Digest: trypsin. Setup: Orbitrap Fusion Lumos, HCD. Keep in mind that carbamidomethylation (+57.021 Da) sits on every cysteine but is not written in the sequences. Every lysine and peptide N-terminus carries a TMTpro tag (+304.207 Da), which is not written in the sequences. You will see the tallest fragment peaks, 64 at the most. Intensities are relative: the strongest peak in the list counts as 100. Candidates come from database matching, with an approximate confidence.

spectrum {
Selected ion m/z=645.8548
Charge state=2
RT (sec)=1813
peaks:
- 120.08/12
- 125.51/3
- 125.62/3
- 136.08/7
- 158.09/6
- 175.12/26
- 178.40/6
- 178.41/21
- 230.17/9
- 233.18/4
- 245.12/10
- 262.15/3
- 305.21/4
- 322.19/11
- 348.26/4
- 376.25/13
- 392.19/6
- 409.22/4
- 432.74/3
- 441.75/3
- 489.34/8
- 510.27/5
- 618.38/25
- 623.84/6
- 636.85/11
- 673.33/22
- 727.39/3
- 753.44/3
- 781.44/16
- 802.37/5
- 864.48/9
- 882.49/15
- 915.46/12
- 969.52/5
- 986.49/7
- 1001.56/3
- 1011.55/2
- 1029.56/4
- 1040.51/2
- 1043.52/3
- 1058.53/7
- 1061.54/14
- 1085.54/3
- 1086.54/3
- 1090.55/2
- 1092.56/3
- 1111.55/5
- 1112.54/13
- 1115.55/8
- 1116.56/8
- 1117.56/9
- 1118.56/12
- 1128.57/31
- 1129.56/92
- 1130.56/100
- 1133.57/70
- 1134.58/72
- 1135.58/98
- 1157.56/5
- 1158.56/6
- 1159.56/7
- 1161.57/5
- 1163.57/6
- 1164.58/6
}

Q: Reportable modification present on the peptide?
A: Negative.

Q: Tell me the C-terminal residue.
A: Arginine, i.e. R.

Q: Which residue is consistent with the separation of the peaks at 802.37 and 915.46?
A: The peaks are 113.09 apart, matching leucine or isoleucine (L/I) with residue mass 113.08.

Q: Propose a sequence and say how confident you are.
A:
  ALEYTFSR - very high, 99%

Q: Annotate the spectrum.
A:
  175.12 y1
  618.38 b3
  673.33 y5
  781.44 b4
  882.49 b5
  376.25 b1
  120.08 F immonium
  915.46 y7
  636.85 parent-H2O^2
  245.12 y2-NH3
  864.48 b5-H2O
  489.34 b2
  136.08 Y immonium
  158.09 y1-NH3
  392.19 y3-NH3
  802.37 y6
  510.27 y4
  1029.56 b6
  305.21 whole tag
  409.22 y3
  348.26 a1
  262.15 y2
  753.44 a4
  1001.56 a6
  1011.55 b6-H2O

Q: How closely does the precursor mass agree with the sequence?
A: Error +0.8 ppm vs. calculated m/z 645.8543.